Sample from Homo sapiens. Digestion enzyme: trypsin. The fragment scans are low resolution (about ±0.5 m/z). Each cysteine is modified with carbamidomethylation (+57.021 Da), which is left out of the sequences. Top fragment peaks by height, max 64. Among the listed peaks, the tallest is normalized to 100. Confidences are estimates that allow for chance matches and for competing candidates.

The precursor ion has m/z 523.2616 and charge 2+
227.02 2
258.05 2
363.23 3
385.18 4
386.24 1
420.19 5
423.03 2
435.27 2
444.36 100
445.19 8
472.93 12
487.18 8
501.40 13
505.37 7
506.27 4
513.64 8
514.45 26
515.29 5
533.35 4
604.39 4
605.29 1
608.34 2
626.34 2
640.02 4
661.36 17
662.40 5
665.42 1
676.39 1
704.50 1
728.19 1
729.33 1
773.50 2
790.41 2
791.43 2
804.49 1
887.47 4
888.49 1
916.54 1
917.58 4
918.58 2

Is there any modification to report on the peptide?
No, nothing to report.

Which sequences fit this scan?
TGPEGALGSEK
Posterior probability: 99%

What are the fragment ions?
363.23 -> y3; 420.19 -> y4; 533.35 -> y5; 604.39 -> y6; 661.36 -> y7; 790.41 -> y8; 887.47 -> y9; 444.36 -> y9++; 472.93 -> y10++; 385.18 -> b4; 626.34 -> b7; 608.34 -> b7-H2O; 514.45 -> p-H2O++; 386.24 -> b4 isotope; 605.29 -> y6 isotope; 662.40 -> y7 isotope; 888.49 -> y9 isotope

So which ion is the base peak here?
Peak at m/z 444.36, assigned y9++: the last 9 residues (PEGALGSEK), charge 2+.

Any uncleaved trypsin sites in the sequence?
No.

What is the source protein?
Nck-associated protein 5-like (NCKAP5L, Q9HCH0), residues 673 to 683.